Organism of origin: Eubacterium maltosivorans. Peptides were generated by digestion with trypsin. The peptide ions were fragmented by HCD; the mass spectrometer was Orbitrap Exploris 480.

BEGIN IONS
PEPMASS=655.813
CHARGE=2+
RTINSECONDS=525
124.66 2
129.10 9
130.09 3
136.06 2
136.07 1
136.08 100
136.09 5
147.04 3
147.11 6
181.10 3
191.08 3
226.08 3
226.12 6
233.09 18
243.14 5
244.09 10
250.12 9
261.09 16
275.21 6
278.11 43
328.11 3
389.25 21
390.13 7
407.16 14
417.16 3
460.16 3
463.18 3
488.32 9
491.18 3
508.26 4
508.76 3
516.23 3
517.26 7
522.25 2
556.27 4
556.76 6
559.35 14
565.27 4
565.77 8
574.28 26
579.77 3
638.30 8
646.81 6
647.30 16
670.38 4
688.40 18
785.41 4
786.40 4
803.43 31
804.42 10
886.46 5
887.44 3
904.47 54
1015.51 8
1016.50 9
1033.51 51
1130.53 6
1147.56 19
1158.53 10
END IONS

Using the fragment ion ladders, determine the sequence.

The precursor is at m/z 655.813, its charge is 2+, and its neutral mass is 1309.611 Da.

Start at 19.018 (water plus a proton) and follow the y series from the C-terminus:
y1 147.11: +128.09 = K
y2 275.21: +128.10 = K
y3 389.25: +114.04 = N
y4 488.32: +99.07 = V
y5 559.35: +71.03 = A
y6 688.40: +129.05 = E
y7 803.43: +115.03 = D
y8 904.47: +101.04 = T
y9 1033.51: +129.04 = E
y10 1147.56: +114.05 = N
Subtracting the last y ion from MH+: 163.06 = Y

The b-ion series, read from the N-terminus, with a start of 1.007 (one proton):
b2 278.11: +277.10 = a gap that fits N + Y (order open)
b3 407.16: +129.05 = E

The match is the peptide YNETDEAVNKK. Its calculated mass is 1309.615 Da.

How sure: 99%
Labelled peaks: 129.10 = y1-H2O; 130.09 = y1-NH3; 136.08 = immonium Y; 147.11 = y1; 226.08 = int. NE-H2O; 243.14 = int. NK; 244.09 = int. NE; 250.12 = a2; 261.09 = b2-NH3; 275.21 = y2; 278.11 = b2; 389.25 = y3; 390.13 = b3-NH3; 407.16 = b3; 417.16 = int. TDEA; 488.32 = y4; 491.18 = b4-NH3; 517.26 = y9++; 559.35 = y5; 565.27 = y10-H2O++; 565.77 = y10-NH3++; 574.28 = y10++; 646.81 = p-H2O++; 647.30 = p-NH3++; 670.38 = y6-H2O; 688.40 = y6; 785.41 = y7-H2O; 786.40 = y7-NH3; 803.43 = y7; 886.46 = y8-H2O; 887.44 = y8-NH3; 904.47 = y8; 1015.51 = y9-H2O; 1033.51 = y9; 1130.53 = y10-NH3; 1147.56 = y10